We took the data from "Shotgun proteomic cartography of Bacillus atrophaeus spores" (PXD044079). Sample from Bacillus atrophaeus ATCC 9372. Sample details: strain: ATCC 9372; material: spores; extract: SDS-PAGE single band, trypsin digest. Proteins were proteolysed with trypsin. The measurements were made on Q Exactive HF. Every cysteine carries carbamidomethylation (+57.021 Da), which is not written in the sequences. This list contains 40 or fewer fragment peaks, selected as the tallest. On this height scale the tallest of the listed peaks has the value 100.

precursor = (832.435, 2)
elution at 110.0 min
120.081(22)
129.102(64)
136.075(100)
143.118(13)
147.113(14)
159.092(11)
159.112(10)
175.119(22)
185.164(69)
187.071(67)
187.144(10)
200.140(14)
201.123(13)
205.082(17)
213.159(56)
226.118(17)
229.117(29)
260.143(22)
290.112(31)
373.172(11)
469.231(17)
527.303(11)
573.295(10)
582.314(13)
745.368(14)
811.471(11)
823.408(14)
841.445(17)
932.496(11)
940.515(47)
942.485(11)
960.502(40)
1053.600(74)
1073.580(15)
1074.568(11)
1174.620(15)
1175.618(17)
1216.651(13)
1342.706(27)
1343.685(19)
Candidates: {"VIMKPLEELYGSVEG": "90%"}
Mods: none; Calculated mass: 1662.8539 Da; Bonds covered: 6 of 14; Source protein: UPF0342 protein BATR1942_02520 (BATR1942_02520, A0ABM5LU63); Protein's organism: Bacillus atrophaeus; Order not shown by the fragments: V1-I2, M3-E7, G11-V13, E14-G15
Annotation:
120.081(22) (none)
129.102(64) (none)
136.075(100) (Y immonium)
143.118(13) (none)
147.113(14) (none)
159.092(11) (none)
159.112(10) (none)
175.119(22) (none)
185.164(69) (a2)
187.071(67) (y2-H2O)
187.144(10) (none)
200.140(14) (none)
201.123(13) (VE-CO internal)
205.082(17) (y2)
213.159(56) (b2)
226.118(17) (none)
229.117(29) (VE internal)
260.143(22) (MK internal)
290.112(31) (none)
373.172(11) (y4-H2O)
469.231(17) (PLEE internal)
527.303(11) (b9^2)
573.295(10) (none)
582.314(13) (PLEEL internal)
745.368(14) (none)
811.471(11) (b7)
823.408(14) (none)
841.445(17) (none)
932.496(11) (none)
940.515(47) (b8)
942.485(11) (none)
960.502(40) (none)
1053.600(74) (b9)
1073.580(15) (none)
1074.568(11) (none)
1174.620(15) (none)
1175.618(17) (none)
1216.651(13) (b10)
1342.706(27) (b12-H2O)
1343.685(19) (b12-NH3)